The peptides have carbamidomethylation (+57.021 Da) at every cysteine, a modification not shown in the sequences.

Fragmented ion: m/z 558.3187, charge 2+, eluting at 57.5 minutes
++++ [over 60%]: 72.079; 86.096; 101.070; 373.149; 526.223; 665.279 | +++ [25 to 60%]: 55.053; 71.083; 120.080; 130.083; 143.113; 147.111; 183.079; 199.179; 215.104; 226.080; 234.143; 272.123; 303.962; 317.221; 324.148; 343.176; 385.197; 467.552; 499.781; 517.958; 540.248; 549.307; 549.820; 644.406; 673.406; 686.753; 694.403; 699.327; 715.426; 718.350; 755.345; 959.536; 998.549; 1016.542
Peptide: VGDTVDIVGLK [0.98]
Monoisotopic mass: 1114.6234 Da
Error: -0.5 ppm
Matched intensity: 27%
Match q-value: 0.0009
From protein: Elongation factor Tu (L484_018988, W9RSR2)
Residues: 319-329
Order not shown by the fragments: V1-G2, T4-V5, D6-V8, G9-L10
Fragment assignments: 147.11 y1+, 317.22 y3+, 644.41 y6+, 959.54 y9+, 272.12 b3+, 998.55 y10-H2O+, 499.78 y10-H2O++, 549.31 precursor-H2O++, 72.08 imm(V), 86.10 imm(L/I)

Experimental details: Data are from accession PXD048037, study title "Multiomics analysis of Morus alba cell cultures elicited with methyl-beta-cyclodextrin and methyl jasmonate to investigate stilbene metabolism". Sample species: Morus alba. Digestion was done with trypsin. Instrument: 6550 iFunnel Q-TOF LC/MS, CID.